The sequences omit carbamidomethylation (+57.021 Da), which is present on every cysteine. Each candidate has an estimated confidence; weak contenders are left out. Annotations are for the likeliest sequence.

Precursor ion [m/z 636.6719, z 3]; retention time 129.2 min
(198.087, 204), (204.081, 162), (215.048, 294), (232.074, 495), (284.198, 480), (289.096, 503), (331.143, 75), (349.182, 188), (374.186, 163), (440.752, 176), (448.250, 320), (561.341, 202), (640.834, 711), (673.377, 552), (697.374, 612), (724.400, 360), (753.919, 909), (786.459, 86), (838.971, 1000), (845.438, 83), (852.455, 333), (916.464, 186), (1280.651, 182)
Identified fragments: 204.081 is a2; 232.074 is b2; 284.198 is int GIL; 289.096 is b3; 331.143 is int CGI; 349.182 is y3; 448.250 is y4; 561.341 is y5; 640.834 is y11++; 697.374 is y12++; 724.400 is y6; 753.919 is y13++; 838.971 is y15++; 852.455 is y7; 1280.651 is y11
Peptide call: ACGILLGENKQYLVSSR, probability 0.99
Modifications: only the fixed ones
Chemical formula: C82H138N24O26S
Mass error: +0.2 ppm
Share of listed intensity explained: 79%
Backbone bonds with an ion: 10 of 16
Taxon: Pseudomonas putida
Observed mass: 1906.994 Da
Order taken from the database: A1-C2, G7-K10, S15-R17

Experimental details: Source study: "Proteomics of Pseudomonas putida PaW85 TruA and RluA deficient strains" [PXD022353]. Species: Pseudomonas putida KT2440. Conditions of this sample: strain: PaW85 (KT2440 isogenic); material: whole cells; genotype: wild type; medium: M9 glucose + casamino acids; time: mid-log phase. The proteins underwent trypsin digestion. The measurements were made on LTQ Orbitrap XL.